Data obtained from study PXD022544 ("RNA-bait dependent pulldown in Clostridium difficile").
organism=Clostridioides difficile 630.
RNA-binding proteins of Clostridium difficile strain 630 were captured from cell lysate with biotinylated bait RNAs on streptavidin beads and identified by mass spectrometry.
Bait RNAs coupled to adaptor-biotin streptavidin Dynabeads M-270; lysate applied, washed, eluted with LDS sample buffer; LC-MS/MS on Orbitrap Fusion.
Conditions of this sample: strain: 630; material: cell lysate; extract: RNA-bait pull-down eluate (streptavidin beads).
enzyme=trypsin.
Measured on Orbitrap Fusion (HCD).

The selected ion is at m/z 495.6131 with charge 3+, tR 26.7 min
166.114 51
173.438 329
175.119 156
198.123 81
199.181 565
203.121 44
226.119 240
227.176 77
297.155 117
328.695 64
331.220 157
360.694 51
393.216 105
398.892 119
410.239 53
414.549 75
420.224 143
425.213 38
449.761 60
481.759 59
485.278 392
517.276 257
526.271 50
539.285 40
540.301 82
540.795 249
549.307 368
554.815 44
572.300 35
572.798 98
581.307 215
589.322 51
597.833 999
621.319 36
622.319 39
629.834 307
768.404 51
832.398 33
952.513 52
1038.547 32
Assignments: y1 at 175.119; y2 at 331.220; y2++ at 166.114; y5++ at 360.694; y6++ at 425.213; y7++ at 481.759; y8++ at 517.276; y9++ at 581.307; y10++ at 629.834; y10+++ at 420.224; b2 at 227.176; y5-CH4SO++ at 328.695; y6-NH3 at 832.398; y6-CH4SO++ at 393.216; y7-CH4SO++ at 449.761; y8-CH4SO++ at 485.278; y9-CH4SO++ at 549.307; y9-H2O++ at 572.300; y9-NH3++ at 572.798; y10-CH4SO++ at 597.833; y10-NH3++ at 621.319; a2 at 199.181; PQA internal at 297.155; IPQA internal at 410.239; PQAIE internal at 539.285
First choice: LIPQAIELM[Oxidation]ERR [confident]
Error: -0.4 ppm | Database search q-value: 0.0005 | Source protein: Transcriptional regulator, SorC family (cggR, Q181U1) | Residues: 11-22 | Protein's organism: Clostridioides difficile